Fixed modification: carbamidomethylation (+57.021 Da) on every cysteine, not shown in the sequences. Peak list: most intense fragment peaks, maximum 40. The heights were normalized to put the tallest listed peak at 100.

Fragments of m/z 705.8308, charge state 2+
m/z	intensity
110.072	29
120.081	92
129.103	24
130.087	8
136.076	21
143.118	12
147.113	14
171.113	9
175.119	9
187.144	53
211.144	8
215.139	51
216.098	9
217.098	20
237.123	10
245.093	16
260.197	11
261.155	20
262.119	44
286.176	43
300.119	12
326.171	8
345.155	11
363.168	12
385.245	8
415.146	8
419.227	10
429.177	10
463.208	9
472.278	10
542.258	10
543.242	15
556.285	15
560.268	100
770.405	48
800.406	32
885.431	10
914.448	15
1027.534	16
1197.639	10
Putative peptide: FNTYDPLPSDNK (secure)
Mods: none; Formula: C63H91N15O22; Error: +0.5 ppm; Intensity explained: 55%; Backbone bonds with an ion: 7 of 11; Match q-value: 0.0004; Precursor neutral mass: 1409.647 Da
What each peak is:
y1 147.113
y2 261.155
y5 560.268
y7 770.405
y8 885.431
b2 262.119
b3 363.168
y1-H2O 129.103
y1-NH3 130.087
y5-H2O 542.258
y5-NH3 543.242
b2-NH3 245.093
b3-H2O 345.155
int PL 211.144
int NT 216.098
int PSD 300.119
int DPL 326.171
immonium F 120.081
immonium Y 136.076

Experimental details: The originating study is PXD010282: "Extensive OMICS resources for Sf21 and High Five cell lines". The study covers Spodoptera frugiperda and Trichoplusia ni. Conditions of this sample: strain: Sf21; material: cells; extract: tryptic peptides, high pH reversed-phase prefractionated; method: MaxQuant Andromeda peak list, HCD FTMS. The digesting enzyme was trypsin. Fragment m/z values are singly charged equivalents where a charge could be assigned, and as recorded otherwise.